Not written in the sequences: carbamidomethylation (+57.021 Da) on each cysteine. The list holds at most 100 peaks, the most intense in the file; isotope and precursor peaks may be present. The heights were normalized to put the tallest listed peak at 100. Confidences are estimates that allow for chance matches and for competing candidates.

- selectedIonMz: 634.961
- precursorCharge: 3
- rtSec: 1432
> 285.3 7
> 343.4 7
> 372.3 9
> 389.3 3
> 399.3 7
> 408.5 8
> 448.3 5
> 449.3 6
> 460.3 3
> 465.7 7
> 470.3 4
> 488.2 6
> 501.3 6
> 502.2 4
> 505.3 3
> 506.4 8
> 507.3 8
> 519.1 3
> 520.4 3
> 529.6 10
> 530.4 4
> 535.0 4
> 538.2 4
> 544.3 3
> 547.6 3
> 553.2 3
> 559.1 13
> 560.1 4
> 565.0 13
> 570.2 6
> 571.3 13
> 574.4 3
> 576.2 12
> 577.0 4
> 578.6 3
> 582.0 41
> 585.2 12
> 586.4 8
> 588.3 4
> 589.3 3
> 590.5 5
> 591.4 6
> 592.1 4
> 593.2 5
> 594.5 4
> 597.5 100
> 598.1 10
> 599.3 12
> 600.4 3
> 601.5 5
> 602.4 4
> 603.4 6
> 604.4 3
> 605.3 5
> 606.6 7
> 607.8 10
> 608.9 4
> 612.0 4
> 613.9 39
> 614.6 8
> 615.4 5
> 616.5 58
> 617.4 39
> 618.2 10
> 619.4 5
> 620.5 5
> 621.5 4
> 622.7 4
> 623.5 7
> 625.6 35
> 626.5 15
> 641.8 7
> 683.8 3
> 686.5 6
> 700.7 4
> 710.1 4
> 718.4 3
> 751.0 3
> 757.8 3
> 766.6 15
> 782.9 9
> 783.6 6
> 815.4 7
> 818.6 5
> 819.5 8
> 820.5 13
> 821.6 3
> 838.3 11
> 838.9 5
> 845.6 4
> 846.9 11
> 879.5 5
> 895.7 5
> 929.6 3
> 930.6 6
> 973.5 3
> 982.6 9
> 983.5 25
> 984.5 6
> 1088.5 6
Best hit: LPQM[+15.9949]ETEGADEGKEPQK - 0.99
Elemental formula: C78H127N21O32S | Monoisotopic mass: 1901.8677 Da | Share of listed intensity explained: 27% | Measured neutral mass: 1901.861 Da | Order not fixed by the main ion series: M4-E7, G8-A9, G12-E14, P15-K17
Peak identities:
* 372.3 = y3
* 408.5 = y7++
* 529.6 = y10++
* 565.0 = y15+++
* 597.5 = y16+++
* 598.1 = b5-NH3
* 686.5 = y6
* 766.6 = b14++
* 782.9 = y14++
* 815.4 = y7
* 846.9 = y15++
* 930.6 = y8
* 973.5 = b9
* 983.5 = y9-H2O
* 984.5 = y9-H2O M+1
* 1088.5 = b10

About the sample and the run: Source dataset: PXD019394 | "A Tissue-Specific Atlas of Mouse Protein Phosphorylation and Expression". The sample is from Mus musculus. Experimental condition: run type: fraction series; material: brain; extract: whole proteome, in-gel tryptic digest; fraction: 1. Proteins were subjected to digestion with trypsin. Which instrument and fragmentation? LTQ Orbitrap and CID. MS2 resolution: low (0.5 m/z tolerance).